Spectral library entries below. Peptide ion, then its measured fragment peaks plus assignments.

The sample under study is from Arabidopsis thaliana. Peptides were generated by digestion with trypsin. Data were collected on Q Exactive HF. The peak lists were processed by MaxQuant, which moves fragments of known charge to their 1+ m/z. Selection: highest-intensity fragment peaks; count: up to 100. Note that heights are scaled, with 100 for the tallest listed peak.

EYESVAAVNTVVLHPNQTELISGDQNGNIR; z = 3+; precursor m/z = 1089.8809
247.108 5
265.118 11 a2
275.103 8 b2-H2O
293.113 10 b2
298.140 4 int. ESV-H2O
316.150 1 int. ESV
329.182 1 int. SVAA
362.135 2 int. YES-H2O
369.177 2
376.149 1
380.145 1 int. YES
404.145 6 b3-H2O
414.235 1 int. VNTV
422.155 5 b3
427.181 1
440.212 2
461.204 3
473.167 8
476.202 1
491.178 13 b4-H2O
509.187 4 b4
527.316 1
532.240 1
539.288 1
544.242 1
545.229 1
562.252 3
563.242 1
572.235 5
573.226 1
580.261 3 a5
590.245 9 b5-H2O
608.256 2 b5
655.375 1
661.283 7 b6-H2O
664.383 2
679.290 3 b6
701.368 9 y6
732.318 5 b7-H2O
750.325 3 b7
763.446 2
831.389 2 b8-H2O
834.483 2
849.398 1 b8
873.416 5 y8
878.424 2 y16++
905.522 4
937.962 2 y17-H2O++
960.449 14 y9
1038.487 2
1046.500 1
1073.531 5 y10
1091.625 1
1102.579 2 y20++
1154.093 2
1186.618 4 y11
1201.617 2 y22-NH3++
1211.605 4
1315.657 2 y12
1321.699 1 y25-H2O++
1415.269 1
1416.702 1 y13
1557.749 1
1659.809 1
1700.898 1
1755.859 36 y16
1758.820 2
1837.906 1
1892.923 13 y17
1894.890 2
1959.982 2
2006.011 10 y18
2105.072 13 y19
2179.054 4
2205.136 5
2305.196 6 y21
2403.200 6
2419.231 41 y22
2500.277 6 y23-H2O
2502.259 2
2518.277 42 y23
2572.316 7 y24-NH3
2589.312 52 y24
2643.330 13 y25-NH3
2660.348 100 y25
2759.411 15 y26
2846.442 24 y27
2957.467 3 y28-H2O
2975.480 11 y28
Certainty: near certain

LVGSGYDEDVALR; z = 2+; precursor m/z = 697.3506
101.071 5
102.055 2 E immonium
110.072 7
120.081 6
129.102 9 int. VG-CO
130.086 2
131.081 1
136.076 13 Y immonium
143.118 1 int. VA-CO
145.061 2 int. GS
147.113 4
157.097 3 int. VG
157.133 2
169.133 1
171.113 1 int. VA
171.149 1
173.129 2
175.119 15 y1
183.149 10
184.071 3
185.165 74 a2
193.097 4
199.180 2
201.123 2
211.144 4
212.105 1
213.160 28 b2
216.098 1
226.081 1
226.119 1
227.175 2
230.155 3
242.150 3
244.165 3
253.093 2
268.165 3
270.180 8 b3
283.140 2
288.203 3 y2
322.187 1
325.186 5
333.155 2
337.150 5
339.203 1 b4-H2O
344.211 1
357.689 1
359.240 7 y3
390.211 2
458.308 8 y4
459.304 14
516.722 1
553.270 4
571.379 5
573.339 6 y5
574.331 16
582.272 6 y11-H2O++
582.766 3 y11-NH3++
619.277 2
636.776 1
645.277 2
645.795 3
675.304 3
678.365 3
687.416 16
687.820 2
691.344 3
702.380 13 y6
734.308 12
734.447 5
739.297 5
800.502 13
817.405 29 y7
825.391 2
831.392 6
883.405 1
890.402 2
895.391 12
918.393 7
929.535 6
965.448 1
966.441 3
980.468 13 y8
982.455 3
1032.415 4
1037.488 23 y9
1041.524 3
1105.527 4
1106.514 8
1124.522 15 y10
1160.492 12
1163.546 4
1164.515 2 y11-NH3
1181.542 100 y11
1181.553 2
1262.597 2 y12-H2O
1280.590 4
1280.600 5 y12
1289.521 3
1290.563 2
1338.677 2
Certainty: near certain

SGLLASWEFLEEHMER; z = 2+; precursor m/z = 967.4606
136.075 5
159.091 6 W immonium
175.119 9 y1
185.129 3 int. LA
185.165 2
199.182 1 int. LL-CO
212.104 2
213.124 5
216.099 3
227.176 2 int. LL
233.127 5
240.135 2 b3-H2O
241.156 2
258.144 61 b3
261.123 3
272.162 3 int. LAS
274.119 3 int. SW
284.162 6
284.198 3 int. GLL
298.177 3
301.186 4
304.161 4 y2
311.173 2
326.209 2
327.168 2
329.182 11
343.234 7 a4
353.220 4 b4-H2O
371.229 19 b4
389.183 8
397.243 5
398.203 3
403.160 3 int. SWE
414.272 10 a5
416.214 3
424.256 4 b5-H2O
435.203 9 y3
440.251 3
442.267 14 b5
484.276 3
488.249 2
493.279 2
501.304 3 a6
511.288 7 b6-H2O
513.243 4
529.299 5 b6
572.261 19 y4
583.329 2
584.293 2
602.298 2
626.333 3
670.355 2
697.368 5 b7-H2O
701.304 16 y5
715.376 2 b7
737.830 2 y11-H2O++
746.374 3
773.355 3
826.414 4 b8-H2O
829.890 2 y13-H2O++
830.346 23 y6
838.889 8 y13++
844.420 2 b8
878.432 4
926.451 2
943.430 26 y7
949.462 3
958.459 6 precursor-H2O++
958.949 4 precursor-NH3++
962.481 1
973.484 2 b9-H2O
991.502 2
1054.543 3
1073.504 3
1090.498 45 y8
1107.541 5
1167.621 2
1201.523 4 y9-H2O
1206.605 6
1219.541 51 y9
1280.696 3
1305.675 6
1379.774 2
1405.618 56 y10
1474.643 3 y11-H2O
1475.618 3 y11-NH3
1492.649 100 y11
1494.683 2
1545.682 4 y12-H2O
1563.687 69 y12
1619.816 1
1676.767 5 y13
1706.858 3
1820.884 4
Certainty: near certain

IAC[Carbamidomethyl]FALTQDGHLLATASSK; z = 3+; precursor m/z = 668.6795
147.113 11 y1
157.134 32 a2
159.092 2
166.061 2
175.119 4
185.110 2
185.128 32 b2
185.166 2
187.145 4 int. LT-CO
189.103 2
191.117 1 int. FA-CO
197.129 2 int. LT-H2O
199.181 2 int. LL-CO
201.123 2
204.081 3 int. AC[Carbamidomethyl]-CO
215.139 5 int. LT
217.097 2
219.113 8 int. FA
227.175 2 int. LL
228.135 3
230.114 4 int. TQ
232.075 12 int. AC[Carbamidomethyl]
234.144 10 y2
242.150 2
244.092 1 int. QD
249.161 3
254.150 10
263.085 4
280.112 39 int. C[Carbamidomethyl]F-CO
285.156 4
288.134 4
308.106 20 int. C[Carbamidomethyl]F
317.165 5 a3
318.180 2
321.177 15 y3
332.195 4 int. FAL
337.121 2
345.159 32 b3
379.143 46 int. AC[Carbamidomethyl]F
392.214 8 y4
401.216 4
422.189 3
450.180 11 int. AC[Carbamidomethyl]FA
464.232 4 a4
492.227 7 b4
492.776 5 y10++
493.264 14 y5
535.271 2 a5
563.263 5 b5
564.299 19 y6
626.374 9
632.351 5
635.341 2
641.374 6
652.302 3
659.346 4
676.335 4
677.381 19 y7
714.378 2
723.340 1
742.831 3
747.899 6 y15-H2O++
748.409 7
758.400 4
765.385 4
790.464 18 y8
790.933 4
833.435 3
834.433 10
836.414 5
901.449 6 y17-H2O++
901.939 4 y17-NH3++
927.528 7 y9
933.486 2
937.459 3 y18-NH3++
949.518 3
984.544 17 y10
1062.566 2
1099.571 26 y11
1108.529 2
1209.610 27
1210.595 5 y12-NH3
1227.630 17 y12
1310.668 10 y13-H2O
1328.681 98 y13
1330.675 5
1398.703 1
1423.747 12 y14-H2O
1438.768 6
1441.764 68 y14
1442.746 4
1496.783 5
1512.783 4
1512.801 100 y15
1568.805 6
1641.844 13 y16-H2O
1659.870 73 y16
1801.882 9 y17-H2O
1819.901 58 y17
1890.936 37 y18
Certainty: near certain